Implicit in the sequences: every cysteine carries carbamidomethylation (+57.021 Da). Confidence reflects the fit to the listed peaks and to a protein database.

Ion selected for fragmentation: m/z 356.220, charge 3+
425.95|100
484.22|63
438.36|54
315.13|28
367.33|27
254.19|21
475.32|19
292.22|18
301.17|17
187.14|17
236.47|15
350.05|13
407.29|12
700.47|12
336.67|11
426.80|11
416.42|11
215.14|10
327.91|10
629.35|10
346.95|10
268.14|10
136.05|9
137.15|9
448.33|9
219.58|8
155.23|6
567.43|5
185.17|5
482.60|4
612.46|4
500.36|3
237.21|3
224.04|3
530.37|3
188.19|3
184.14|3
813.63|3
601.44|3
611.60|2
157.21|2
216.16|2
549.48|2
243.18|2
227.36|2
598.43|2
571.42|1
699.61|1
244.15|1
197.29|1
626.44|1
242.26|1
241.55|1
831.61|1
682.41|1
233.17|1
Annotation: 155.23 y1+, 254.19 y2+, 367.33 y3+, 184.14 y3++, 438.36 y4+, 219.58 y4++, 567.43 y5+, 416.42 y7++, 484.22 y8++, 500.36 b4+, 629.35 b5+, 315.13 b5++, 700.47 b6+, 237.21 y2-NH3+, 475.32 y8-H2O++, 407.29 b7++ or y7-H2O++, 136.05 imm Y
Potential peptides:
* VK[+8.0142]TYEAIVK[+8.0142] (confident)
PTMs: a heavy SILAC label on K2 and a heavy SILAC label on K9
Molecular formula: C37[13C]12H83N7[15N]4O14
Theoretical neutral mass: 1065.6405 Da
From protein: DNA-directed RNA polymerase subunit beta (rpoB, A6QEJ4)
Protein positions: 1107-1115
Protein's organism: Staphylococcus aureus
Measured neutral mass: 1065.638 Da

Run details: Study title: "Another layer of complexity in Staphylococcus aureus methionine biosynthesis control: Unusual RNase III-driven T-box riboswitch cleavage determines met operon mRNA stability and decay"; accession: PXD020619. Derived from Staphylococcus aureus subsp. aureus str. Newman. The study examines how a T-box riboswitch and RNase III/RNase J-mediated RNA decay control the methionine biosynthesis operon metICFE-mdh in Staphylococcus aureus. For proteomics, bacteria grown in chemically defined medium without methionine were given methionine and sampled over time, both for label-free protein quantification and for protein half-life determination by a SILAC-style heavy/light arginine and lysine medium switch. The digesting enzyme was trypsin. Fragment m/z values are accurate only to about 0.5.